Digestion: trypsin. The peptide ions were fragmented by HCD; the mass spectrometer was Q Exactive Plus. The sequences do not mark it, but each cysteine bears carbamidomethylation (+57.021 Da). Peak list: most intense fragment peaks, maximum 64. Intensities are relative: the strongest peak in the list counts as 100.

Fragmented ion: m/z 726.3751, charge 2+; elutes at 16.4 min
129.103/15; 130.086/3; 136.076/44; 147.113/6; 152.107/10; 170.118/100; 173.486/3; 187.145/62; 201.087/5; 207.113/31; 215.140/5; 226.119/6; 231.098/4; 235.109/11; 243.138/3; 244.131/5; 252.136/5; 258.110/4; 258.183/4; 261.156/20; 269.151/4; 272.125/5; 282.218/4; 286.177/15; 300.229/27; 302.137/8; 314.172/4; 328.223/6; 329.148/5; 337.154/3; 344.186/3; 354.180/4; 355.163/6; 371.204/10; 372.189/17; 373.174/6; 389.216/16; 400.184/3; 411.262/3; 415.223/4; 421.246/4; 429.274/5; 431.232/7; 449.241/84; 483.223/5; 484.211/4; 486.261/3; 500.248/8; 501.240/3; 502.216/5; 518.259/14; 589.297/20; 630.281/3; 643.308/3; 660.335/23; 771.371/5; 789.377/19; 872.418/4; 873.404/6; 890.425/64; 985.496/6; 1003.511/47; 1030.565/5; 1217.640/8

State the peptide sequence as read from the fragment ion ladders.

The precursor m/z of 726.3751 at charge 2+ translates to a neutral mass of 1450.736 Da.

y-ion ladder, read starting at the C-terminus, from H2O plus a proton (19.018):
y1 147.113: +128.095 = K
y2 261.156: +114.043 = N
y3 389.216: +128.060 = Q
y4 518.259: +129.043 = E
y5 589.297: +71.038 = A
y6 660.335: +71.038 = A
y7 789.377: +129.042 = E
y8 890.425: +101.048 = T
y9 1003.511: +113.086 = L/I
y 1217.640: +214.129 = a gap (could be L/I + T, in either order)
How far from the last y ion to MH+? 234.10 = a gap (could be A + Y, or F + S, or H + P, in either order)

The b series is read from the N-terminus and starts from a proton (1.007):
b2 235.109: +234.102 = a gap (could be A + Y, or F + S, or H + P, in either order)
b 449.241: +214.132 = a gap (could be L/I + T, in either order)

Reading, N- to C-terminus: {234.102}{214.132}LTEAAEQNK (unresolved stretches are given as masses). L = Leu or Ile.

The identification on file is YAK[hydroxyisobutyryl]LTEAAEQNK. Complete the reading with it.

- YA: calculated 234.100, observed 234.102
- K[hydroxyisobutyryl]: calculated 214.132, observed 214.132
Whole peptide: calculated 1450.730 Da, measured 1450.736.

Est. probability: 90%
Ions assigned: {"y1": 147.113, "y2": 261.156, "y3": 389.216, "y4": 518.259, "y5": 589.297, "y6": 660.335, "y7": 789.377, "y8": 890.425, "y9": 1003.511, "y10": 1217.640, "b2": 235.109, "b3": 449.241, "y1-H2O": 129.103, "y1-NH3": 130.086, "y2-NH3": 244.131, "y3-H2O": 371.204, "y3-NH3": 372.189, "y4-H2O": 500.248, "y6-NH3": 643.308, "y7-H2O": 771.371, "y8-H2O": 872.418, "y8-NH3": 873.404, "y9-H2O": 985.496, "b3-H2O": 431.232, "a2": 207.113, "a3": 421.246, "internal-LT-CO": 187.145, "internal-EA": 201.087, "internal-LT": 215.140, "internal-TE": 231.098, "internal-EQ": 258.110, "internal-AK[hydroxyisobutyryl]-CO": 258.183, "internal-EAA": 272.125, "internal-AK[hydroxyisobutyryl]": 286.177, "internal-K[hydroxyisobutyryl]L-CO": 300.229, "internal-TEA": 302.137, "internal-K[hydroxyisobutyryl]L": 328.223, "internal-AEQ": 329.148, "internal-LTE": 344.186, "internal-TEAA": 373.174, "internal-AAEQ": 400.184, "internal-K[hydroxyisobutyryl]LT-H2O": 411.262, "internal-LTEA": 415.223, "internal-K[hydroxyisobutyryl]LT": 429.274, "imm. Y": 136.076}